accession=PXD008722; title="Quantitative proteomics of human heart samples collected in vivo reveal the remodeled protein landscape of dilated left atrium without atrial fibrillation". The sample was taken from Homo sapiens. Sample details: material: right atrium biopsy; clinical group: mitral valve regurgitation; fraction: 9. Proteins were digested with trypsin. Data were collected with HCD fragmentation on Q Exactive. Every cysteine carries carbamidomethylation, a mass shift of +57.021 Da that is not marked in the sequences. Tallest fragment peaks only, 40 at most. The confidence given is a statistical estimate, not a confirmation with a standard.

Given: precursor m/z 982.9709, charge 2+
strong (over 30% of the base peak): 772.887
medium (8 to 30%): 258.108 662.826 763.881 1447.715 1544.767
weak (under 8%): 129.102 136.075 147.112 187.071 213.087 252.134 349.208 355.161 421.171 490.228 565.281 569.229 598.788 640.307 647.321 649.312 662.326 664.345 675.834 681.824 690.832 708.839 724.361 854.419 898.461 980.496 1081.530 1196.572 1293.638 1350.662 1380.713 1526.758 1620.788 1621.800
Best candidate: DAAYPPGPPSNPHVTDTTK - very strong
PTMs: none
Mass error: -0.2 ppm
Matched intensity: 81%
Bond coverage: 11 of 18
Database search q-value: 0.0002
Source protein: Titin (TTN, Q8WZ42)
Organism: Homo sapiens
Order not fixed by the main ion series: D1-A2, P8-N11, P12-H13, T15-D16
Explained peaks: 129.102 (y1-18) | 136.075 (immonium Y) | 147.112 (y1) | 187.071 (b2) | 252.134 (internal PPG) | 258.108 (b3) | 349.208 (y3) | 421.171 (b4) | 565.281 (y5) | 647.321 (y12^2) | 664.345 (y6) | 675.834 (y13^2) | 724.361 (y14^2) | 763.881 (y15-18^2) | 772.887 (y15^2) | 854.419 (y16^2) | 898.461 (y8) | 1081.530 (y10-18) | 1293.638 (y12) | 1350.662 (y13) | 1447.715 (y14) | 1526.758 (y15-18) | 1544.767 (y15)